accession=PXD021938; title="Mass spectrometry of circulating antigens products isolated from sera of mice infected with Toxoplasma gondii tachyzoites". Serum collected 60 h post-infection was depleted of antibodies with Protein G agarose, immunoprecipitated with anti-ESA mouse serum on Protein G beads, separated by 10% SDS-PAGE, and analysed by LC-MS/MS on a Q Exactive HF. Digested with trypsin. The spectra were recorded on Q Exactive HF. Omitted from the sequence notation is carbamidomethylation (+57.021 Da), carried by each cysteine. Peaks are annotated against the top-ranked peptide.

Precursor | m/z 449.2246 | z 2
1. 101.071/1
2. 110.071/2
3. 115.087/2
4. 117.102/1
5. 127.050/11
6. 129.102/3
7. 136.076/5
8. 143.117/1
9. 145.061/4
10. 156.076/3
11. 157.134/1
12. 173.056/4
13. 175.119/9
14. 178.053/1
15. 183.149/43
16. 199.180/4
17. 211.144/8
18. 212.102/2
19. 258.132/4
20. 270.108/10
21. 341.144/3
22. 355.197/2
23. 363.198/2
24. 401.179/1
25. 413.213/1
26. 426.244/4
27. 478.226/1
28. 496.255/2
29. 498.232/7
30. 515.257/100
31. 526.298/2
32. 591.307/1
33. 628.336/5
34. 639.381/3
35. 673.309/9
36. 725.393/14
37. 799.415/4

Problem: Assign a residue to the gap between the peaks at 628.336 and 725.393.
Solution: The distance between the peaks is 97.057, which fits the residue mass of proline (P), 97.053.

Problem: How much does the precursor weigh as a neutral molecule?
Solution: The calculation (m/z − 1.00728) × 2 returns 896.435 Da.

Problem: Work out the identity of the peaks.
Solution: 175.119 y1 +R, 515.257 y4 +PNE, 258.132 y4 2+, 628.336 y5 +I, 725.393 y6 +P, 363.198 y6 2+, 173.056 b2 +GD, 270.108 b3 +P, 401.179 y3-NH3, 498.232 y4-NH3, 145.061 a2, 183.149 int(PI-CO), 211.144 int(PI), 212.102 int(PN), 341.144 int(PNE)

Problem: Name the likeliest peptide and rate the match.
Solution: GDPIPNER
Chance of being right: 95%